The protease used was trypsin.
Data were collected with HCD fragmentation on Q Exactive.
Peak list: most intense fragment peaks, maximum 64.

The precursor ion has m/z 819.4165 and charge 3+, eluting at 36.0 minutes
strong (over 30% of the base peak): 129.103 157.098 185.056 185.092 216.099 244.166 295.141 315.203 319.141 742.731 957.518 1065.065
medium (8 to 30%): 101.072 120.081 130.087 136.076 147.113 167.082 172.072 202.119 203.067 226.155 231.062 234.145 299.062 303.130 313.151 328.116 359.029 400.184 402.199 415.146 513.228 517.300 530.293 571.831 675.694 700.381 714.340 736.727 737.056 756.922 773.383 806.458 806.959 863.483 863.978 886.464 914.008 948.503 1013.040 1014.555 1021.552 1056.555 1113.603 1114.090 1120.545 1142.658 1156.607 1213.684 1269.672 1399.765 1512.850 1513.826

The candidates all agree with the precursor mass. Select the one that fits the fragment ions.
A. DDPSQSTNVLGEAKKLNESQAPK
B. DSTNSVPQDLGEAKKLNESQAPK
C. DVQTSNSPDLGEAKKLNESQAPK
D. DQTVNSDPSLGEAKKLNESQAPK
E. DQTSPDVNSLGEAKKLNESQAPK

The answer is A, DDPSQSTNVLGEAKKLNESQAPK.

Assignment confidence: 99%
Annotated peaks: 147.113: y1+ | 244.166: y2+ | 315.203: y3+ | 530.293: y5+ | 773.383: y7+ | 886.464: y8+ | 1014.555: y9+ | 1142.658: y10+ | 571.831: y10++ | 1213.684: y11+ | 1399.765: y13+ | 700.381: y13++ | 1512.850: y14+ | 756.922: y14++ | 806.458: y15++ | 863.483: y16++ | 914.008: y17++ | 957.518: y18++ | 1021.552: y19++ | 1065.065: y20++ | 1113.603: y21++ | 742.731: y21+++ | 231.062: b2+ | 328.116: b3+ | 415.146: b4+ | 129.103: y1-H2O+ | 130.087: y1-NH3+ | 226.155: y2-H2O+ | 948.503: y18-H2O++ | 1013.040: y19-NH3++ | 1056.555: y20-NH3++ | 203.067: a2+ | 157.098: internal PS-CO | 167.082: internal PS-H2O | 185.092: internal PS | 216.099: internal SQ | 295.141: internal PSQ-H2O | 303.130: internal SQS | 313.151: internal PSQ | 400.184: internal PSQS | 402.199: internal STNV | 101.072: immonium Q | 806.959: y15++ 13C | 863.978: y16++ 13C